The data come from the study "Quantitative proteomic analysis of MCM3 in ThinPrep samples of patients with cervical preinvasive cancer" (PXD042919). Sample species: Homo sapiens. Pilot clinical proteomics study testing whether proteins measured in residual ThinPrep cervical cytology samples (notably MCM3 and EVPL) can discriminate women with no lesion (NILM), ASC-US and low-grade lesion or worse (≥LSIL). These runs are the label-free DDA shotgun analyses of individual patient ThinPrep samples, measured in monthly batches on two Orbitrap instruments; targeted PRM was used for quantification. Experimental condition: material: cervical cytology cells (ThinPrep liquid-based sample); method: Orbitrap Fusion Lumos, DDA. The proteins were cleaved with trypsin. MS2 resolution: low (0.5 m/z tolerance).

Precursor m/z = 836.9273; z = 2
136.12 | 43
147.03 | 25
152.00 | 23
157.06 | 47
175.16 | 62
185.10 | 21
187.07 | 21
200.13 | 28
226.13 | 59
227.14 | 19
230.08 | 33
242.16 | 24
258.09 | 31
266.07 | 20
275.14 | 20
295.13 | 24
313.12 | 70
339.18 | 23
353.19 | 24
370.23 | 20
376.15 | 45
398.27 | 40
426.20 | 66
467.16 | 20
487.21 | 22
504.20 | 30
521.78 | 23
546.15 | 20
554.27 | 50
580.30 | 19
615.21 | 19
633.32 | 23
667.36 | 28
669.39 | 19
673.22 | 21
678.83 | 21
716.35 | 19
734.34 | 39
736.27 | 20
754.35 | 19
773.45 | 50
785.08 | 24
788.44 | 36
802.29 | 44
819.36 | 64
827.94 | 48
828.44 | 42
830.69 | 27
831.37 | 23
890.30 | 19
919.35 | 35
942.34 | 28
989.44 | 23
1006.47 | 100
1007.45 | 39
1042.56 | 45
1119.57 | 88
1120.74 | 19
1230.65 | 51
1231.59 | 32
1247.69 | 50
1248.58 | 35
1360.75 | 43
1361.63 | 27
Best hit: SPQIQLSGQTEQTQK 0.99
PTMs: none
Cleavages seen: 12 of 14
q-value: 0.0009
Species: Homo sapiens
Specificity: one end was not made by the enzyme
Stretches of unproven order: S1-P2, G8-Q9
Annotated peaks:
147.03 y1
157.06 a2
185.10 b2
275.14 y2
295.13 b3-H2O
313.12 b3
376.15 y3
426.20 b4
487.21 y4-NH3
504.20 y4
554.27 b5
615.21 y5-H2O or y11-H2O²⁺
633.32 y5
667.36 b6
716.35 y6-H2O
734.34 y6
754.35 b7
827.94 precursor-H2O²⁺
919.35 y8
989.44 y9-NH3
1006.47 y9
1007.45 y9+i
1119.57 y10
1120.74 y10+i
1247.69 y11
1248.58 y11+i
1360.75 y12
1361.63 y12+i